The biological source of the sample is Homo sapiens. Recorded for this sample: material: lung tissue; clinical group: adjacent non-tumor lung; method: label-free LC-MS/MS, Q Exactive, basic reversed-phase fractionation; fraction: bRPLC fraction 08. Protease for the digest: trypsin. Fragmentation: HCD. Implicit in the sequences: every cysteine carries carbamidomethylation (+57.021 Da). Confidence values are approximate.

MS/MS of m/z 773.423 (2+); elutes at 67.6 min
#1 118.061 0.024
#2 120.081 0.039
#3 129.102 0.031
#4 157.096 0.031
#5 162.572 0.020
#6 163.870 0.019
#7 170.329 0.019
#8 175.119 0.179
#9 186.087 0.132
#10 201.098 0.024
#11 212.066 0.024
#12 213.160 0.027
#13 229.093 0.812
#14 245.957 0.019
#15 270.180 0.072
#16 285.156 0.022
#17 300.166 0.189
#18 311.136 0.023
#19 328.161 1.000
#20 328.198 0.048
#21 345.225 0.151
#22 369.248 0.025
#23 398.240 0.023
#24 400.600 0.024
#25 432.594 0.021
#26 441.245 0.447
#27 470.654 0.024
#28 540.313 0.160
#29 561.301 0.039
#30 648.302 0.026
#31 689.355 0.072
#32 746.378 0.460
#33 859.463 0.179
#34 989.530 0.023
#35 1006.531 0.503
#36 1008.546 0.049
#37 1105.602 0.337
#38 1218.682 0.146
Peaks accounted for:
y1 175.119
y3 345.225
y5 561.301
y6 689.355
y7 746.378
y8 859.463
y9 1006.531
y10 1105.602
y11 1218.682
b2 229.093
b3 328.161
b4 441.245
b5 540.313
y3-NH3 328.198
b2-NH3 212.066
b3-NH3 311.136
a2 201.098
a3 300.166
int. GQ 186.087
int. VL 213.160
immonium F 120.081
Call: [Carbamyl]-GQVLVFLGQSEGLR (99%)
Modifications: carbamylation on the N-terminus
Chemical formula: C68H112N20O21
Matched intensity: 91%
Protein match: Integrin alpha-IIb (ITGA2B, P08514)
Location: 418-431